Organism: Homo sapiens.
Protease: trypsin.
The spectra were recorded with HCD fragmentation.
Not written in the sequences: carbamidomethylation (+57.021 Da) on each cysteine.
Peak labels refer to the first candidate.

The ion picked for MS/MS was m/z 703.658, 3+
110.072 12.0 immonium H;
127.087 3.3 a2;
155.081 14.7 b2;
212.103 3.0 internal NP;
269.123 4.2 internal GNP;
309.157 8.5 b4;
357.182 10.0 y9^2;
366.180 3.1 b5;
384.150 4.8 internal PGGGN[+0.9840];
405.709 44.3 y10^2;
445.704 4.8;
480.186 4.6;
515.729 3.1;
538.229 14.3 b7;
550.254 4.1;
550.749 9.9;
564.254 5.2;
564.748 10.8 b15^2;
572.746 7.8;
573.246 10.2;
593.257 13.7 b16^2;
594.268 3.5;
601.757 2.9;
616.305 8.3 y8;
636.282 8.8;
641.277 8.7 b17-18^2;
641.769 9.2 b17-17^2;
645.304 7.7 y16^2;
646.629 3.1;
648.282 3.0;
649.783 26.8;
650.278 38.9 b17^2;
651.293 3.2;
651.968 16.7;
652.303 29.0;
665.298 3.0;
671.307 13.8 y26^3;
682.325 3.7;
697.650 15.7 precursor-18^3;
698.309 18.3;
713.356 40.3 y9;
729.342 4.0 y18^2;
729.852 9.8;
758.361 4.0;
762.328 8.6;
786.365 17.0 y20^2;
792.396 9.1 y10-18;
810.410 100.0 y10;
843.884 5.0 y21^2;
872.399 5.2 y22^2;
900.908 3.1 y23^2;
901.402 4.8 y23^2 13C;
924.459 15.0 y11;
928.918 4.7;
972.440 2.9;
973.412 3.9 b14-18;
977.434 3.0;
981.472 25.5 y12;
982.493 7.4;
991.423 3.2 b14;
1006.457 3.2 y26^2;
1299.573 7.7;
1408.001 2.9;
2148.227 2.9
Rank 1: PGPGGGN[+0.9840]GGPAGGGHGNPPGGGGSGPK - 0.99
Elemental formula: C86H129N31O32
Calculated mass: 2107.9420 Da
Cleavages seen: 14 of 26
From protein: Voltage-gated potassium channel subunit beta-3 (KCNAB3, O43448)
Location: 26-52
Protein's organism: Homo sapiens